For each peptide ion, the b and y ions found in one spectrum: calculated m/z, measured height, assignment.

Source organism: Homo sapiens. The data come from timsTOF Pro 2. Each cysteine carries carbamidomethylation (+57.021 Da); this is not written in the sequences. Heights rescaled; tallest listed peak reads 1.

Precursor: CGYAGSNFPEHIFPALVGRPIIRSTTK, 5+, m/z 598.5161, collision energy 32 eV
218.06[0.462] (b2)
381.12[0.642] (b3)
452.16[0.208] (b4)
509.18[0.533] (b5)
564.85[0.692] (y10 2+)
592.34[0.496] (y5)
610.74[0.279] (b11 2+)
614.38[0.488] (y11 2+)
670.92[0.479] (y12 2+)
706.44[0.812] (y13 2+)
710.26[0.363] (b7)
754.97[1.000] (y14 2+)
828.50[0.454] (y15 2+)
857.32[0.200] (b8)
885.04[0.333] (y16 2+)
915.56[0.367] (y8)
953.57[0.567] (y17 2+)
1018.09[0.350] (y18 2+)
1066.62[0.442] (y19 2+)
1333.56[0.267] (b12)

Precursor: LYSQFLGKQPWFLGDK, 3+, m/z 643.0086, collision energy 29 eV
277.15[0.308] (b2)
319.16[0.269] (y3)
364.19[0.354] (b3)
431.73[0.342] (y7 2+)
492.25[0.308] (b4)
533.29[0.666] (b9 2+)
579.31[0.419] (y5)
588.31[0.219] (y10 2+)
639.31[0.285] (b5)
644.86[0.766] (y11 2+)
718.39[0.388] (y12 2+)
748.39[0.335] (b12 2+)
752.40[0.154] (b6)
765.39[0.265] (y6)
782.42[1.000] (y13 2+)
825.94[0.946] (y14 2+)
862.45[0.604] (y7)
907.47[0.738] (y15 2+)
937.51[0.265] (b8)
990.50[0.238] (y8)
1065.57[0.165] (b9)
1118.60[0.308] (y9)
1175.62[0.319] (y10)

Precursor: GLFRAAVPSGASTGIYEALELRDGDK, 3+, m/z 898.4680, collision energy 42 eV
262.14[0.723] (y2)
416.71[0.660] (y7 2+)
434.19[0.723] (y4)
508.77[0.516] (y9 2+)
616.36[0.465] (b6)
636.84[0.566] (b14 2+)
693.38[0.868] (b15 2+)
703.37[0.365] (y6)
715.42[0.390] (b7)
739.88[0.742] (y13 2+)
832.42[0.321] (y7)
897.95[1.000] (y17 2+)
899.51[0.365] (b9)
989.99[0.742] (y19 2+)
1016.54[0.547] (y9)
1027.57[0.296] (b11)
1039.52[0.598] (y20 2+)
1188.12[0.604] (b23 2+)
1188.61[0.258] (y23 2+)
1308.64[0.598] (y11)

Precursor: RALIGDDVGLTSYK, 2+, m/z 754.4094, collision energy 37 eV
397.21[0.175] (y3)
498.26[0.656] (y4)
611.34[0.312] (y5)
626.36[1.000] (b6)
741.39[0.444] (b7)
767.43[0.444] (y7)
840.46[0.469] (b8)
882.46[0.900] (y8)
897.48[0.288] (b9)
997.48[0.413] (y9)
1010.56[0.400] (b10)
1054.51[0.337] (y10)
1111.61[0.500] (b11)
1198.64[0.150] (b12)

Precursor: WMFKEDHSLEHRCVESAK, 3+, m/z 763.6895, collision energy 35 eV
305.18[0.372] (y3)
318.13[0.362] (b2)
434.22[0.202] (y4)
465.20[0.192] (b3)
493.75[0.386] (y8 2+)
558.27[0.606] (y9 2+)
593.29[0.333] (b4)
658.32[1.000] (y11 2+)
726.85[0.503] (y12 2+)
784.37[0.465] (y13 2+)
837.36[0.160] (b6)
848.89[0.553] (y14 2+)
849.42[0.450] (y7)
912.94[0.330] (y15 2+)
986.47[0.801] (y16 2+)
986.48[0.273] (y8)
992.94[0.170] (b15 2+)
1036.46[0.408] (b16 2+)
1051.99[0.418] (y17 2+)
1071.98[0.241] (b17 2+)
1228.61[0.252] (y10)
1303.58[0.142] (b10)

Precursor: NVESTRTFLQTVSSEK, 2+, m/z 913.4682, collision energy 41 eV
450.22[1.000] (y4)
935.46[0.677] (b8)
1048.54[0.937] (b9)
1277.65[0.653] (b11)
1376.72[0.480] (b12)
1550.78[0.386] (b14)

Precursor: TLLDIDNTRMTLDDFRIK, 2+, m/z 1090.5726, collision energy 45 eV
416.30[0.158] (y3)
563.37[0.737] (y4)
678.39[1.000] (y5)
1502.75[0.982] (b13)
1617.78[0.158] (b14)

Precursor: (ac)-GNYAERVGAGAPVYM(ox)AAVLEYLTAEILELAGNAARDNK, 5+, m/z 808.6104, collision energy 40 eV
423.21[0.818] (y8 2+)
458.73[1.000] (y9 2+)
515.28[0.841] (y10 2+)
532.28[0.472] (y4)
579.80[0.585] (y11 2+)
603.32[0.466] (y5)
636.34[0.756] (y12 2+)
674.36[0.528] (y6)
692.88[0.688] (y13 2+)
757.40[0.688] (y14 2+)
788.40[0.460] (y7)
792.92[0.528] (y15 2+)
843.44[0.438] (y16 2+)
845.42[0.534] (y8)
899.99[0.710] (y17 2+)
916.46[0.398] (y9)
1029.54[0.182] (y10)
1046.04[0.426] (y19 2+)
1102.58[0.057] (y20 2+)
1158.59[0.511] (y11)
1271.67[0.307] (y12)

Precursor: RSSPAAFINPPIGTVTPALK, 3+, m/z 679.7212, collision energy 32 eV
359.19[0.134] (b7 2+)
415.73[0.287] (b8 2+)
428.29[0.182] (y4)
472.75[0.254] (b9 2+)
498.81[0.252] (y10 2+)
499.26[0.074] (b5)
521.28[0.252] (b10 2+)
529.33[0.207] (y5)
547.33[1.000] (y11 2+)
570.30[0.374] (b6)
604.36[0.293] (y12 2+)
628.40[0.178] (y6)
654.86[0.176] (b13 2+)
660.90[0.287] (y13 2+)
717.37[0.554] (b7)
729.45[0.136] (y7)
786.47[0.223] (y8)
805.44[0.174] (b16 2+)
830.45[0.211] (b8)
853.96[0.107] (b17 2+)
899.56[0.198] (y9)
944.49[0.333] (b9)
996.61[0.316] (y10)
1093.66[0.240] (y11)
1207.70[0.264] (y12)

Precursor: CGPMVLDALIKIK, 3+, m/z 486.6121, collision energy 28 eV
315.11[0.600] (b3)
446.15[0.406] (b4)
501.38[0.619] (y4)
545.22[0.269] (b5)
614.46[0.513] (y5)
658.31[0.431] (b6)
685.50[0.488] (y6)
773.33[1.000] (b7)
800.52[0.987] (y7)
913.61[0.619] (y8)
1012.68[0.544] (y9)

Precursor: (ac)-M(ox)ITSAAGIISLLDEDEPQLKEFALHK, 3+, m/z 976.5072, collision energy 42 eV
284.17[0.406] (y2)
303.14[0.767] (b2)
404.18[0.578] (b3)
491.22[0.478] (b4)
562.25[0.128] (b5)
605.85[0.806] (y10 2+)
615.36[0.383] (y5)
633.29[1.000] (b6)
690.31[0.272] (b7)
727.89[0.622] (y12 2+)
792.41[0.461] (y13 2+)
803.40[0.317] (b8)
872.50[0.378] (y7)
916.48[0.605] (b9)
1006.52[0.372] (y17 2+)
1063.06[0.544] (y18 2+)
1092.56[0.755] (b20 2+)
1119.60[0.328] (y19 2+)
1148.12[0.878] (y20 2+)
1183.63[0.667] (y21 2+)
1219.15[0.511] (y22 2+)
1262.67[0.272] (y23 2+)
1266.13[0.500] (b23 2+)
1313.19[0.406] (y24 2+)
1322.67[0.422] (b24 2+)
1369.73[0.572] (y25 2+)
1391.20[0.350] (b25 2+)
1698.83[0.122] (y14)

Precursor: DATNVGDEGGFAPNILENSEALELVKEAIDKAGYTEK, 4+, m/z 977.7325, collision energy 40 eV
288.12[0.266] (b3)
398.71[0.342] (y7 2+)
402.16[0.465] (b4)
456.23[0.462] (y8 2+)
501.23[1.000] (b5)
540.27[0.415] (y4)
558.25[0.475] (b6)
668.33[0.389] (y6)
673.28[0.354] (b7)
796.42[0.282] (y7)
802.32[0.174] (b8)
847.45[0.304] (y15 2+)
859.34[0.228] (b9)
916.36[0.272] (b10)
939.51[0.275] (y17 2+)
1004.04[0.228] (y18 2+)
1047.55[0.279] (y19 2+)
1063.43[0.168] (b11)
1095.57[0.215] (y10)
1104.57[0.297] (y20 2+)
1134.47[0.364] (b12)
1169.09[0.247] (y21 2+)
1225.64[0.389] (y22 2+)
1339.20[0.297] (y24 2+)
1387.73[0.180] (y25 2+)
1423.25[0.408] (y26 2+)
1458.65[0.206] (b15)
1571.73[0.206] (b16)

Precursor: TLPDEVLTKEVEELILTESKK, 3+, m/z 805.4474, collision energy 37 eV
215.14[0.969] (b2)
362.24[0.421] (y3)
530.82[0.426] (y9 2+)
556.26[0.360] (b5)
563.80[0.719] (b10 2+)
592.33[0.605] (y5)
613.34[0.294] (b11 2+)
655.33[0.627] (b6)
705.41[0.368] (y6)
798.92[0.812] (b14 2+)
818.50[0.504] (y7)
823.96[0.202] (y14 2+)
855.46[0.548] (b15 2+)
869.46[0.268] (b8)
880.51[0.114] (y15 2+)
930.04[0.487] (y16 2+)
931.58[0.408] (y8)
994.56[0.096] (y17 2+)
1052.08[0.395] (y18 2+)
1060.62[0.333] (y9)
1100.60[1.000] (y19 2+)
1189.67[0.237] (y10)
1225.67[0.105] (b11)
1288.74[0.127] (y11)
1483.75[0.096] (b13)